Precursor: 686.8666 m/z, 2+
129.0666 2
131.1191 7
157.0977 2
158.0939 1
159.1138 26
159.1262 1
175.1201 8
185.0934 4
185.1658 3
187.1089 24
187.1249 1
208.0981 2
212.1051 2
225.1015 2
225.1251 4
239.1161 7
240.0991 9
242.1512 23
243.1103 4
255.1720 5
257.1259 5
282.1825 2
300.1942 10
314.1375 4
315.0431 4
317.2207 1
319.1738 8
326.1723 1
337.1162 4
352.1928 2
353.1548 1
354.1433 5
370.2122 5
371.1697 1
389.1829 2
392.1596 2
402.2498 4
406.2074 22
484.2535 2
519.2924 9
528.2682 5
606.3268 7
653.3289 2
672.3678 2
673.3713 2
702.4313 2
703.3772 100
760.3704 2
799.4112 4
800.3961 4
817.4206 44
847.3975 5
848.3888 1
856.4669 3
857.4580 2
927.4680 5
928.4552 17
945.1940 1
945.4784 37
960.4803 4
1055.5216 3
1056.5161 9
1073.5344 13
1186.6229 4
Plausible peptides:
  SVLQQNPSLSGSR: 99%
Formula: C56H97N19O21
Share of listed intensity explained: 81%
Bond coverage: 10 of 12
From protein: Transcription initiation factor TFIID subunit 8 (TAF8, Q7Z7C8)
Residues: 271-283
Species: Homo sapiens
Order not shown by the fragments: S1-V2, G11-S12
Ions assigned: int. PS-CO (157.0977), y1-NH3 (158.0939), a2 (159.1138), y1 (175.1201), int. PS (185.0934), b2 (187.1089), int. NP (212.1051), int. LQ (242.1512), int. QN (243.1103), int. QQ (257.1259), b3-H2O (282.1825), b3 (300.1942), y3 (319.1738), y7 2+ (352.1928), int. LQQ (370.2122), int. QQN (371.1697), y4-NH3 (389.1829), y4 (406.2074), int. LQQN (484.2535), y5 (519.2924), y10-H2O 2+ (528.2682), y6 (606.3268), b6-NH3 (653.3289), y7 (703.3772), y8-H2O (799.4112), y8-NH3 (800.3961), y8 (817.4206), y9-H2O (927.4680), y9-NH3 (928.4552), y9 (945.4784), y10-H2O (1055.5216), y10-NH3 (1056.5161), y10 (1073.5344), y11 (1186.6229)

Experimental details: Organism: Homo sapiens. Note that fragmentation was by HCD.